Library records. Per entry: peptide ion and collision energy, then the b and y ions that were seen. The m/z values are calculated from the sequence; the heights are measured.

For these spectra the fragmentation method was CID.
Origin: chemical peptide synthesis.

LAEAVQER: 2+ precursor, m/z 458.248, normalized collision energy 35
175.119,4 "y1"
185.128,42 "b2"
266.148,3 "y4 2+"
304.162,18 "y2"
314.171,21 "b3"
366.188,15 "y6 2+"
385.208,25 "b4"
401.706,5 "y7 2+"
432.220,55 "y3"
484.277,22 "b5"
531.289,46 "y4"
602.326,54 "y5"
612.335,7 "b6"
731.368,100 "y6"
741.378,3 "b7"
802.405,13 "y7"

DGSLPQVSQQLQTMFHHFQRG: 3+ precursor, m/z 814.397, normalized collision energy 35
232.140,1 "y2"
260.088,2 "b3"
322.667,1 "y5 2+"
360.199,1 "y3"
373.172,1 "b4"
391.196,1 "y6 2+"
464.730,1 "y7 2+"
470.225,1 "b5"
507.267,1 "y4"
530.251,1 "y8 2+"
598.283,1 "b6"
644.326,1 "y5"
697.352,2 "b7"
701.346,2 "y11 2+"
765.375,1 "y12 2+"
781.385,1 "y6"
784.384,1 "b8"
829.404,2 "y13 2+"
872.920,16 "y14 2+"
899.433,1 "b16 2+"
912.442,1 "b9"
922.455,7 "y15 2+"
928.454,1 "y7"
967.963,1 "b17 2+"
986.484,4 "y16 2+"
1035.010,100 "y17 2+"
1040.501,1 "b10"
1041.497,1 "b18 2+"
1059.494,1 "y8"
1091.552,1 "y18 2+"
1105.526,1 "b19 2+"
1135.068,1 "y19 2+"
1153.585,1 "b11"
1160.542,1 "y9"
1163.579,1 "y20 2+"
1183.577,1 "b20 2+"
1281.643,1 "b12"
1288.600,1 "y10"
1382.691,1 "b13"
1401.684,1 "y11"
1513.732,1 "b14"
1660.800,1 "b15"

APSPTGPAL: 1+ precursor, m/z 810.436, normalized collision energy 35
256.129,1 "b3"
300.192,7 "y3"
353.182,2 "b4"
357.213,10 "y4"
454.230,6 "b5"
458.261,4 "y5"
511.251,15 "b6"
555.314,100 "y6"
608.304,4 "b7"
642.346,38 "y7"
679.341,26 "b8"
739.398,10 "y8"

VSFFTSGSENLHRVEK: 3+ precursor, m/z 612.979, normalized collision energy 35
187.108,3 "b2"
188.116,1 "y3 2+"
266.166,1 "y4 2+"
276.155,1 "y2"
334.176,2 "b3"
375.224,1 "y3"
391.238,1 "y6 2+"
448.259,1 "y7 2+"
481.245,2 "b4"
512.780,1 "y8 2+"
531.325,1 "y4"
556.296,1 "y9 2+"
582.292,1 "b5"
584.807,9 "y10 2+"
628.323,11 "y11 2+"
668.384,1 "y5"
669.324,1 "b6"
678.847,33 "y12 2+"
726.346,1 "b7"
731.857,1 "b13 2+"
752.381,45 "y13 2+"
781.392,1 "b14 2+"
781.468,1 "y6"
813.378,1 "b8"
825.915,100 "y14 2+"
845.913,1 "b15 2+"
869.431,35 "y15 2+"
895.511,1 "y7"
942.420,1 "b9"
1024.553,1 "y8"
1056.463,1 "b10"
1111.585,1 "y9"
1168.607,1 "y10"
1169.547,1 "b11"

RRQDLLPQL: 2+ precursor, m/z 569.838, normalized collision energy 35
260.160,5 "y2"
278.651,22 "b4 2+"
313.210,15 "b2"
335.193,7 "b5 2+"
357.213,100 "y3"
391.735,16 "b6 2+"
440.262,9 "b7 2+"
441.268,5 "b3"
470.297,11 "y4"
491.788,2 "y8 2+"
504.291,34 "b8 2+"
556.295,59 "b4"
583.381,4 "y5"
669.379,8 "b5"
698.408,1 "y6"
782.463,24 "b6"
826.467,1 "y7"
879.516,1 "b7"
982.568,1 "y8"
1007.574,2 "b8"

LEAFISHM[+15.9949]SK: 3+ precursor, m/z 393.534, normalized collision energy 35
117.576,1 "y2 2+"
147.113,2 "y1"
191.094,2 "y3 2+"
234.145,1 "y2"
243.134,20 "b2"
259.623,1 "y4 2+"
303.139,2 "y5 2+"
314.171,2 "b3"
359.681,5 "y6 2+"
381.180,8 "y3"
399.711,1 "b7 2+"
433.215,10 "y7 2+"
461.239,4 "b4"
468.734,100 "y8 2+"
473.229,1 "b8 2+"
516.745,3 "b9 2+"
518.239,4 "y4"
533.255,39 "y9 2+"
574.324,1 "b5"
605.271,6 "y5"
661.356,1 "b6"
718.355,3 "y6"
798.414,1 "b7"
865.424,1 "y7"

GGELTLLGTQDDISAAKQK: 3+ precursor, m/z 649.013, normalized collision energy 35
202.137,1 "y3 2+"
244.093,4 "b3"
273.174,1 "y5 2+"
275.171,1 "y2"
316.690,1 "y6 2+"
357.177,8 "b4"
373.232,1 "y7 2+"
403.266,1 "y3"
430.745,2 "y8 2+"
458.225,8 "b5"
474.303,1 "y4"
488.259,1 "y9 2+"
545.341,1 "y5"
552.288,5 "y10 2+"
571.309,21 "b6"
602.812,20 "y11 2+"
631.323,100 "y12 2+"
684.393,38 "b7"
687.865,53 "y13 2+"
741.414,5 "b8"
744.407,46 "y14 2+"
745.457,8 "y7"
794.931,71 "y15 2+"
842.462,6 "b9"
851.473,26 "y16 2+"
860.484,1 "y8"
899.963,1 "b18 2+"
915.994,1 "y17 2+"
944.505,1 "y18 2+"
970.520,1 "b10"
975.511,1 "y9"
1103.569,1 "y10"
1200.574,1 "b12"
1204.617,1 "y11"
1261.638,1 "y12"
1313.658,1 "b13"
1400.690,1 "b14"

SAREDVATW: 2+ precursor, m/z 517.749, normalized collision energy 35
159.076,2 "b2"
205.097,43 "y1"
280.127,1 "b5 2+"
306.145,42 "y2"
315.178,2 "b3"
365.180,1 "b7 2+"
377.182,13 "y3"
415.704,9 "b8 2+"
438.714,1 "y7 2+"
444.220,1 "b4"
474.233,1 "y8 2+"
476.250,2 "y4"
559.247,4 "b5"
591.277,1 "y5"
658.315,27 "b6"
720.320,1 "y6"
729.353,52 "b7"
830.400,100 "b8"
876.421,1 "y7"
947.458,1 "y8"

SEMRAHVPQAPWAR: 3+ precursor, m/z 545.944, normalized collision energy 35
175.119,4 "y1"
217.082,1 "b2"
246.156,1 "y2"
252.615,1 "b4 2+"
265.148,2 "y4 2+"
288.134,1 "b5 2+"
348.122,1 "b3"
356.663,21 "b6 2+"
406.198,23 "b7 2+"
413.222,100 "y7 2+"
432.235,3 "y3"
454.724,2 "b8 2+"
462.756,11 "y8 2+"
504.223,4 "b4"
518.753,11 "b9 2+"
529.288,23 "y4"
531.286,10 "y9 2+"
554.272,2 "b10 2+"
575.261,11 "b5"
600.325,23 "y5"
602.798,2 "b11 2+"
644.855,1 "y11 2+"
695.838,6 "b12 2+"
710.375,6 "y12 2+"
712.320,23 "b6"
728.384,7 "y6"
731.356,3 "b13 2+"
774.896,1 "y13 2+"
811.388,67 "b7"
825.437,40 "y7"
908.441,1 "b8"
924.505,1 "y8"
1036.499,1 "b9"
1061.564,1 "y9"
1107.536,1 "b10"
1390.668,1 "b12"